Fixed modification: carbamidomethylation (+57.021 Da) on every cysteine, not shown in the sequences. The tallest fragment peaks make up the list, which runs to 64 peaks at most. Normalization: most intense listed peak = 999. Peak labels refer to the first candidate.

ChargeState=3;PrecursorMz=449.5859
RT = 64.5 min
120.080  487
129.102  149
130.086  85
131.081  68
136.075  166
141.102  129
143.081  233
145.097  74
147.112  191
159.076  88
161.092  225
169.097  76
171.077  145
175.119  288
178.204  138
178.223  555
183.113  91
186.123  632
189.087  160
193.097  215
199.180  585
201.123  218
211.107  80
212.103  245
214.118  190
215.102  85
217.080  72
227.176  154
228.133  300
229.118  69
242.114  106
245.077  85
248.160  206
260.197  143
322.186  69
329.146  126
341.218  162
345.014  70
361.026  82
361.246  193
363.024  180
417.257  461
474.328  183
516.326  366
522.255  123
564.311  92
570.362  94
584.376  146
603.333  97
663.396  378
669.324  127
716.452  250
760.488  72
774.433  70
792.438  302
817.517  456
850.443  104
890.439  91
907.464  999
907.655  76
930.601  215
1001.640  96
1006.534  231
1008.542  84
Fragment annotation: imm(F) = 120.08, y1 = 175.12, a2 = 199.18, b2 = 227.18, int NVD = 329.15, b3 = 341.22, y2 = 417.26, y3 = 516.33, y4 = 663.40, y5-H2O = 774.43, y5 = 792.44, y6-NH3 = 890.44, y6 = 907.46, y7 = 1006.53
Possible identities: {"ILNVDEFVK[GG]R": "secure, 99%"}
Modifications: a diglycine remnant of ubiquitin on K9
Chemical formula: C60H99N17O18
Calculated mass: 1345.7354 Da
Precursor mass error: +0.3 ppm
Bonds covered: 8 of 9
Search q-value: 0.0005
Neutral mass: 1345.736 Da

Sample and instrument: This one is from Homo sapiens. Sample conditions: strain: HEK293T; material: cells; genotype: mysterin wild type overexpression; extract: K-ε-GG ubiquitin remnant peptide enrichment. Protease: trypsin. Mass spectrometer Orbitrap Fusion Lumos, fragmentation HCD.